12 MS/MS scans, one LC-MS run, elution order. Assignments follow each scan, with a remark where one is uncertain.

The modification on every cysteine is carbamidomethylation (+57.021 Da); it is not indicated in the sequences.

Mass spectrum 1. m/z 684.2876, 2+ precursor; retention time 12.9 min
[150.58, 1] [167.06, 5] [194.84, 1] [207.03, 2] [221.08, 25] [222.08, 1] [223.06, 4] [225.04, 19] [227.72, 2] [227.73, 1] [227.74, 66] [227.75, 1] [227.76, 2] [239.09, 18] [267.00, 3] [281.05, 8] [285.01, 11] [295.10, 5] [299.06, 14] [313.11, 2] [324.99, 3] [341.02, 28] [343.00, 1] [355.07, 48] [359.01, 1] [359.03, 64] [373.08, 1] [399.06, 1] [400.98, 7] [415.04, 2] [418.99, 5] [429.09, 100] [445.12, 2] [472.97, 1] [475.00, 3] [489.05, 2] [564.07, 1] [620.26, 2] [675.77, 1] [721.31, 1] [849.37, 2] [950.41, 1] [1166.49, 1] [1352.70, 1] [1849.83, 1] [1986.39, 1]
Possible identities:
1) SNSETQTENSDR - probable
Mods: none
Bond coverage: 5 of 11
Labelled peaks:
y5 620.26
parent-NH3²⁺ 675.77
y6 721.31
y7 849.37
y8 950.41
y10 1166.49

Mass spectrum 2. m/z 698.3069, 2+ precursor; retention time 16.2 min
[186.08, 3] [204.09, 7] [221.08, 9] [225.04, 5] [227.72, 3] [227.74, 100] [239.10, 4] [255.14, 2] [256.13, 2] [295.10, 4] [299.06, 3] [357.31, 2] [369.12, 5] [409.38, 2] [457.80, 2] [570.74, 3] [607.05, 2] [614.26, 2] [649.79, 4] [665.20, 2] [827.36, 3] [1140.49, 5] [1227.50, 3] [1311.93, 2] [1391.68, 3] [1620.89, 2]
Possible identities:
1) APSPSESSASCTSK - possible
Labelled peaks:
b3 256.13
y11²⁺ 570.74
y12²⁺ 614.26
y8 827.36
y11 1140.49
y12 1227.50

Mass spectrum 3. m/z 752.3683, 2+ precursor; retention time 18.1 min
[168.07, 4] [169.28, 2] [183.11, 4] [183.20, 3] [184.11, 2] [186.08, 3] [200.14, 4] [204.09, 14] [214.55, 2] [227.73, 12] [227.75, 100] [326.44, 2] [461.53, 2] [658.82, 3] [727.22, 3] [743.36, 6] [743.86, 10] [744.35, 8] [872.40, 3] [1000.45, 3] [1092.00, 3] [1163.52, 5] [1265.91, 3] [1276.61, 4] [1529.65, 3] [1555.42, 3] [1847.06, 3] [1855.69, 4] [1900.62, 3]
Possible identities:
1) QVLYQQSSGHNSR - probable
Mods: none
Bond coverage: 5 of 12
Labelled peaks:
a2 200.14
parent-H2O²⁺ 743.36
parent-NH3²⁺ 743.86
y7 744.35
y8 872.40
y9 1000.45
y10 1163.52
y11 1276.61

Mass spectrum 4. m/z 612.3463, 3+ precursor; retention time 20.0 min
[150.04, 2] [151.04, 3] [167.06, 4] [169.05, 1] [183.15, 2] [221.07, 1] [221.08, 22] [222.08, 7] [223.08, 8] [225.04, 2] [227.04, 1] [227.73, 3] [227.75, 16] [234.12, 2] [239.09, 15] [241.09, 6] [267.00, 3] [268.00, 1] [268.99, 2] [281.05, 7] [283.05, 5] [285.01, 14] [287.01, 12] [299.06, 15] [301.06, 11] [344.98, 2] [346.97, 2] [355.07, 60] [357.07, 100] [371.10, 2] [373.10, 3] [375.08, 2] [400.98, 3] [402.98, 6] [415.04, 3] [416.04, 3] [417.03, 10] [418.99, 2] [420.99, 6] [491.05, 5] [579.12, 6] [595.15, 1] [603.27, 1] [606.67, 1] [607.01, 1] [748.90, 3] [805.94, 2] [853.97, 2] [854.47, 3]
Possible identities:
1) KPLGSGSAAPQRPIATQR - possible
Labelled peaks:
parent-NH3³⁺ 606.67
parent-NH3³⁺+i 607.01
y15²⁺ 748.90
y17²⁺ 853.97
y17²⁺+i 854.47

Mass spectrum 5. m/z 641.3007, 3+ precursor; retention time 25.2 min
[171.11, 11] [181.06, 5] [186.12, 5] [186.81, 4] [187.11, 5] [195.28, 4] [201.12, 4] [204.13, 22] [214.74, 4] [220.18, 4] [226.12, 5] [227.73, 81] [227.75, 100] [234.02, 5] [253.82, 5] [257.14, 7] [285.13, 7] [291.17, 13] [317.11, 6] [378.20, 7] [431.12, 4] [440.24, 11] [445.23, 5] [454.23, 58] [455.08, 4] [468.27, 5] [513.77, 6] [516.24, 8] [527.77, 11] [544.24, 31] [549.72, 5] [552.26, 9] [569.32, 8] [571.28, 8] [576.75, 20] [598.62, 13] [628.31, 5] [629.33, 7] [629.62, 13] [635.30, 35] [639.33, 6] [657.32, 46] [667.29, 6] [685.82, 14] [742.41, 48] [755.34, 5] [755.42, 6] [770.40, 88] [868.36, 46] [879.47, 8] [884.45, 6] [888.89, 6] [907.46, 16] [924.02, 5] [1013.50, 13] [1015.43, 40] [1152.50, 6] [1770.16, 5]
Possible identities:
1) EREELIHFSNDSSSSGK - confident
Mods: none
Bond coverage: 11 of 16
Labelled peaks:
y2-H2O 186.12
y2-NH3 187.11
y2 204.13
internal-HF-CO 257.14
internal-HF 285.13
y3 291.17
internal-SND 317.11
y4 378.20
b7-H2O²⁺ 445.23
b7²⁺ 454.23
a4 516.24
b8²⁺ 527.77
b4 544.24
y6 552.26
b9²⁺ 571.28
y11²⁺ 576.75
b10²⁺ 628.31
parent-H2O³⁺ 635.30
b5 657.32
y7 667.29
b11²⁺ 685.82
a6 742.41
b6 770.40
y9 868.36
a7 879.47
b7 907.46
y10 1015.43
y11 1152.50

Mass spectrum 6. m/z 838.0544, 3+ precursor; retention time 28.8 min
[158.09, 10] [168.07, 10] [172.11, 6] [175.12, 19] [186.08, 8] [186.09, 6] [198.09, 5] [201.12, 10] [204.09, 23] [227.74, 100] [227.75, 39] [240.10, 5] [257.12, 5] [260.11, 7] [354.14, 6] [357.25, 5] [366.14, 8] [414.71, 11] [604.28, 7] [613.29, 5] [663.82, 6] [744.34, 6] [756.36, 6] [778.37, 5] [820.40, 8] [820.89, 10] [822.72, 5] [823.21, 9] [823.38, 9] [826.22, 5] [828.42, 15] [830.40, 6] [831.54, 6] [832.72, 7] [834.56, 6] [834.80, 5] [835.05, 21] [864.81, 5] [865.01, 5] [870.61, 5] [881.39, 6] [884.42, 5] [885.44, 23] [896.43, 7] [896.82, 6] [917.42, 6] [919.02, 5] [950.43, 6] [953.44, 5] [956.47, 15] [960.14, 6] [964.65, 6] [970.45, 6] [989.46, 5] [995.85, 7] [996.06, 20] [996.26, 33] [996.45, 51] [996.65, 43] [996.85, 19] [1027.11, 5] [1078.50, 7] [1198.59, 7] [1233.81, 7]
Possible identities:
1) DLQQQMEQGQQGGQAGPGQEELR - confident
Mods: none
Bond coverage: 11 of 22
Labelled peaks:
y1-NH3 158.09
y1 175.12
a2 201.12
internal-GQA 257.12
y7²⁺ 414.71
b5 613.29
y13²⁺ 663.82
b6 744.34
y15²⁺ 756.36
y16²⁺ 820.40
y7 828.42
y8 885.44
y18²⁺ 950.43
y9 956.47
y20²⁺ 1078.50
y12 1198.59

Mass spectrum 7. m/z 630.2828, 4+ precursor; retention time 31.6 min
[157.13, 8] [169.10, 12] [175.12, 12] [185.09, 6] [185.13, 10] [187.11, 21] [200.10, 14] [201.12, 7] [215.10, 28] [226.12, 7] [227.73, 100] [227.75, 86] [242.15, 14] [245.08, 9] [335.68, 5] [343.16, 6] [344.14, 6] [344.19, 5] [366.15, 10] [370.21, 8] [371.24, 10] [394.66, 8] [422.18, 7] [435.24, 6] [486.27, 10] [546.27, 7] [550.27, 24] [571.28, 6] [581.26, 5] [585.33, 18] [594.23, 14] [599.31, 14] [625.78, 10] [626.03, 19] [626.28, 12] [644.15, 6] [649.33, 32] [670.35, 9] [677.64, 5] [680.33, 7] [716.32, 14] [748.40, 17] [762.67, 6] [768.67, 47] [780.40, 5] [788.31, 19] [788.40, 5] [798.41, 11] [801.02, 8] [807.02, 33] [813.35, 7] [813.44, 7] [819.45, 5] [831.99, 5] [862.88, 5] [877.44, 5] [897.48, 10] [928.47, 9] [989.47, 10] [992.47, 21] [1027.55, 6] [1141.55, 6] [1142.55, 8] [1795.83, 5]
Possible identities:
1) VDSADGLHVVLYDCSVGHGDCSR - probable
Mods: only the fixed ones
Bond coverage: 8 of 22
Labelled peaks:
y1 175.12
a2 187.11
b2 215.10
y6²⁺ 366.15
y7²⁺ 394.66
y3 422.18
y5 594.23
parent-H2O⁴⁺ 625.78
parent-NH3⁴⁺ 626.03
parent-NH3⁴⁺+i 626.28
y18³⁺ 677.64
y21³⁺ 768.67
y7 788.31
y22³⁺ 807.02

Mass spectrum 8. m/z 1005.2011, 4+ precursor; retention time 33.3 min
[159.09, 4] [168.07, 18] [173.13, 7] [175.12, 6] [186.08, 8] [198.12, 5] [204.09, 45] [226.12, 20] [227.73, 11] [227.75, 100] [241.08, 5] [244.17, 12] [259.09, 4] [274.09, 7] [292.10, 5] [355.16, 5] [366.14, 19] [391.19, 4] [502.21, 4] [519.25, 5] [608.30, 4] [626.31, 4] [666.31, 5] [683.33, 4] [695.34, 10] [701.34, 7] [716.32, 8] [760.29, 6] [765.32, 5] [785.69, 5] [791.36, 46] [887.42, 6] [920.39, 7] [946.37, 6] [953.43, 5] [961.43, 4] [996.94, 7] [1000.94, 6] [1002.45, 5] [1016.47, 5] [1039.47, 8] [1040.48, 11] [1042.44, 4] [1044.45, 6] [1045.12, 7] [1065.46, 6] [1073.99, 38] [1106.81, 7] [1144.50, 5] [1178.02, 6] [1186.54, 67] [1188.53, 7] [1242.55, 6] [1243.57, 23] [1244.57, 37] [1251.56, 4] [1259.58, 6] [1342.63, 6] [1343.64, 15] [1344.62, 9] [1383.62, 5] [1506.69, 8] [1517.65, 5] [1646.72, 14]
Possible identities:
1) SLNDGTLWESGVEEEPQPESGQHQTEGNSSLSYSNPK - probable
Mods: none
Bond coverage: 12 of 36
Labelled peaks:
imm. W 159.09
a2 173.13
y2 244.17
internal-EPQ 355.16
y5 608.30
b7-H2O 683.33
y6 695.34
b7 701.34
y20³⁺ 716.32
y22³⁺ 791.36
b8 887.42
y25³⁺ 920.39
y26³⁺ 953.43
parent-NH3⁴⁺ 1000.94
b9 1016.47
y29³⁺ 1044.45
y20-NH3²⁺ 1065.46
y20²⁺ 1073.99
y22-NH3²⁺ 1178.02
y22²⁺ 1186.54
b12-NH3 1242.55
b12 1259.58
y13 1383.62
b14 1517.65
b15 1646.72
Probably mixed in: MAGNEYVGFSNATFQSER (2+), giving y1 175.12, y3 391.19, y4 519.25, y5 666.31, b7 765.32, y12 1342.63

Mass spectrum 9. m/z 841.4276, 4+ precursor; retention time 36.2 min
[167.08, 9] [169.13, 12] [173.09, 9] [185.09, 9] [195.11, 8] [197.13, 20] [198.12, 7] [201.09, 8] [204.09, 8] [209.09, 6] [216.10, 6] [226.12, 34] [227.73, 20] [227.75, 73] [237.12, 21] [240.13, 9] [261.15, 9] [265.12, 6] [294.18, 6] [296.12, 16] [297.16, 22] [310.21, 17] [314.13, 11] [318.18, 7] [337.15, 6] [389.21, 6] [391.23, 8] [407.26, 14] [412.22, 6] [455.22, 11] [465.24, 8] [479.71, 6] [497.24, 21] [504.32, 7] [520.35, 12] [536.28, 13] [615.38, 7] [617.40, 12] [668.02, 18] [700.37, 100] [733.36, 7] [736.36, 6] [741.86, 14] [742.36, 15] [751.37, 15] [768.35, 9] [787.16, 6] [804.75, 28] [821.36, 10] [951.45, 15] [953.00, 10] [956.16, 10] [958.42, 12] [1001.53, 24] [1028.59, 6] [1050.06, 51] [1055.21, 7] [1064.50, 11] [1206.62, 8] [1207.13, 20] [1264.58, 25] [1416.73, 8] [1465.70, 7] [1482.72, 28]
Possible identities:
1) AEPQAPAASQPSEPPPVLIPSINIHSENTENK - probable
Mods: none
Bond coverage: 11 of 31
Labelled peaks:
internal-PS-H2O 167.08
internal-PV-CO 169.13
a2 173.09
internal-PS 185.09
internal-PP 195.11
internal-PV 197.13
internal-PQ-CO 198.12
b2 201.09
internal-SQ 216.10
internal-PQ 226.12
y4-H2O²⁺ 237.12
internal-APA 240.13
y2 261.15
internal-PPV 294.18
internal-PSE-H2O 296.12
internal-PQA 297.16
internal-PVL 310.21
internal-PSE 314.13
internal-PPPV 391.23
internal-PPVL 407.26
internal-PSIN 412.22
internal-PAASQ 455.22
internal-PQAPA 465.24
y8²⁺ 479.71
b5 497.24
internal-PPPVL 504.32
internal-PPVLI 520.35
internal-PQAPAA 536.28
internal-PPPVLI 617.40
y18³⁺ 668.02
y19³⁺ 700.37
b8 736.36
y13²⁺ 741.86
y13²⁺+i 742.36
y22³⁺ 804.75
y7 821.36
b10 951.45
y17²⁺ 953.00
y27³⁺ 956.16
y8 958.42
y18²⁺ 1001.53
y19²⁺ 1050.06
y22²⁺ 1206.62
y22²⁺+i 1207.13
b13 1264.58
y13-NH3 1465.70
y13 1482.72

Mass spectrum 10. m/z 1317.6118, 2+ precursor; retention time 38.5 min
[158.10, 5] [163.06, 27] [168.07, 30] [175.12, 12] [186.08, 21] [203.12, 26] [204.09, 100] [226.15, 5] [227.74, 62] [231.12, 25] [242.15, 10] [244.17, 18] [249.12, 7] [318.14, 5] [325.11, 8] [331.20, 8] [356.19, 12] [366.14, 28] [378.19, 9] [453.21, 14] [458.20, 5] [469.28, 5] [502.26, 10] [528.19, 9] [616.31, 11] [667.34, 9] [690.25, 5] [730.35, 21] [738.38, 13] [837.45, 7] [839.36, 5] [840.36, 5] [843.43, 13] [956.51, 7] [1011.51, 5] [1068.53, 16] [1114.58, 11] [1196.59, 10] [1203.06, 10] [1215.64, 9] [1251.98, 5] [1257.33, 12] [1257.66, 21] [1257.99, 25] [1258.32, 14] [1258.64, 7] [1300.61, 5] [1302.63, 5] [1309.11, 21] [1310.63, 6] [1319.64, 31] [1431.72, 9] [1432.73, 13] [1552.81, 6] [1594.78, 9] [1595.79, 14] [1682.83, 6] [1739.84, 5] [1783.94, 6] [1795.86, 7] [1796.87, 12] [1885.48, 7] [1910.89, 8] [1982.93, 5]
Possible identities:
1) FTVQM(ox)TDGGTREIGSALTRMCMR - possible
Labelled peaks:
y1 175.12
b2-H2O 231.12
b2 249.12
b7 839.36
b7+i 840.36
parent-NH3²⁺ 1309.11
y16 1795.86
y16+i 1796.87
y17 1910.89

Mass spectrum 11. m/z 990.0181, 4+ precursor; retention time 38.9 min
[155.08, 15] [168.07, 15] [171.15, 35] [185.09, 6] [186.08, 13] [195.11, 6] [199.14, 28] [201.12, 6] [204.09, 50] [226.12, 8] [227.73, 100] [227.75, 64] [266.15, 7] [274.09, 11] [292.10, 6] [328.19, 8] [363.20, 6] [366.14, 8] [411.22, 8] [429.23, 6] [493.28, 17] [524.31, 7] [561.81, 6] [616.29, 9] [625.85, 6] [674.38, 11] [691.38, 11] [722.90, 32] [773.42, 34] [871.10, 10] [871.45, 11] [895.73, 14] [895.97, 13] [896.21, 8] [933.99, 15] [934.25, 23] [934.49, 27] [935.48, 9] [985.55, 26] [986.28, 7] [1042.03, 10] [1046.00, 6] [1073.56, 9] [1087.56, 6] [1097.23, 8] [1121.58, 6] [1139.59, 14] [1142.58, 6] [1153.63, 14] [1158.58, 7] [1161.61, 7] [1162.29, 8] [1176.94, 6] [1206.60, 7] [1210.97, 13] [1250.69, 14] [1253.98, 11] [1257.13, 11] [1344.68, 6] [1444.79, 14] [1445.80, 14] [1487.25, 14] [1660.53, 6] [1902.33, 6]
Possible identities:
1) VVETIQAQLLSTHDQPSAQHLSEPPPPAPGLSWGAGLK - possible
Labelled peaks:
a2 171.15
b2 199.14
internal-APG 226.12
internal-PPA 266.15
b3 328.19
internal-PPPA 363.20
b4-H2O 411.22
b4 429.23
y10²⁺ 493.28
b5-H2O 524.31
y13²⁺ 625.85
y14²⁺ 674.38
y15²⁺ 722.90
b26³⁺ 935.48
y10 985.55
y12 1153.63
y34³⁺ 1176.94
y13 1250.69
b23²⁺ 1257.13
y15 1444.79
y15+i 1445.80

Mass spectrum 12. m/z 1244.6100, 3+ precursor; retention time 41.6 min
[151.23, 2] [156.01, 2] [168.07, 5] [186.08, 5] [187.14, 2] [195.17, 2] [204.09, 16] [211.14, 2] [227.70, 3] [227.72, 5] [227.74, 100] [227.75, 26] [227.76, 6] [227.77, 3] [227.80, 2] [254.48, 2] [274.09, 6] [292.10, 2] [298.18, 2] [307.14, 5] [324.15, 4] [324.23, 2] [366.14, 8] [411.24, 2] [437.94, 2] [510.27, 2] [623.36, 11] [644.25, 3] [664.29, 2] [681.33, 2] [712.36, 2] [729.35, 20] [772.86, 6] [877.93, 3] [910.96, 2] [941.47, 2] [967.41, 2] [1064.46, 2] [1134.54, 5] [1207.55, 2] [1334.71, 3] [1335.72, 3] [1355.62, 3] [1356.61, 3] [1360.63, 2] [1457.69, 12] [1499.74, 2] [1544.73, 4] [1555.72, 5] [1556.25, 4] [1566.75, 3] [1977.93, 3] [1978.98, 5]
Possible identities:
1) APMPLLPPPPPPEPQSSEDPISPPEPQDLSSSICK - probable
Mods: only the fixed ones
Bond coverage: 10 of 34
Labelled peaks:
internal-PIS 298.18
y2 307.14
internal-PPE 324.15
internal-PLL 324.23
b5 510.27
b6 623.36
internal-PQSSED 644.25
y6-NH3 664.29
y6 681.33
y13²⁺ 729.35
y14²⁺ 772.86
y16²⁺ 877.93
y10 1134.54
b13 1334.71
b13+i 1335.72
y12 1360.63
y13 1457.69
y14 1544.73

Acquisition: Digested with trypsin. MS2 fragmentation method: HCD.